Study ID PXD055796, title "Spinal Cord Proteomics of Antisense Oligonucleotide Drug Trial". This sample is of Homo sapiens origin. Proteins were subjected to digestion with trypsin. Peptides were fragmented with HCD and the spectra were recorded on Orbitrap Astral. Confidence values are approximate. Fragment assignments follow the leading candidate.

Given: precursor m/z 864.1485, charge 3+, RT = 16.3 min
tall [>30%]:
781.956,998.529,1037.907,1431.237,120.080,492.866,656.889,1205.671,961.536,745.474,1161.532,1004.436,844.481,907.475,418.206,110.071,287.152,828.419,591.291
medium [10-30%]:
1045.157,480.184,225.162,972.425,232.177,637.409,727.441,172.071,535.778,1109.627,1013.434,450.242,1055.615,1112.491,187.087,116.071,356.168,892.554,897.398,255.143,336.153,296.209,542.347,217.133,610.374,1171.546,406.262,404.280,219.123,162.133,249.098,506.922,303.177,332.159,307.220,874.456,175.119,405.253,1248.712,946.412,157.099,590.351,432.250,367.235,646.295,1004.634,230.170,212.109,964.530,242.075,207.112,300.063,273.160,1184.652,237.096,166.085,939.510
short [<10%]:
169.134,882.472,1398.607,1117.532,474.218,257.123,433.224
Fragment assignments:
* 110.07 = imm. H
* 120.08 = imm. F
* 175.12 = y1
* 303.18 = y2
* 404.28 = b1
* 727.44 = y6
* 745.47 = b4
* 892.55 = b5
* 961.54 = y8
* 1205.67 = y10
* 1248.71 = b8
Match: [TMTpro]-VLLDFLDQHPFSFTPLIQR (very strong)
Modified residues: a TMTpro tag on the N-terminus
Elemental formula: C117[13C]7H189N27[15N]2O31
Theoretical neutral mass: 2589.4280 Da
Precursor error: -1.7 ppm
Bond coverage: 9 of 18
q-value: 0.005
Protein: Importin-11 (IPO11, Q9UI26)
Location: 276-294
Organism: Homo sapiens
Order not fixed by the main ion series: L2-D4, L6-Q8, P10-F11, S12-F13, T14-I17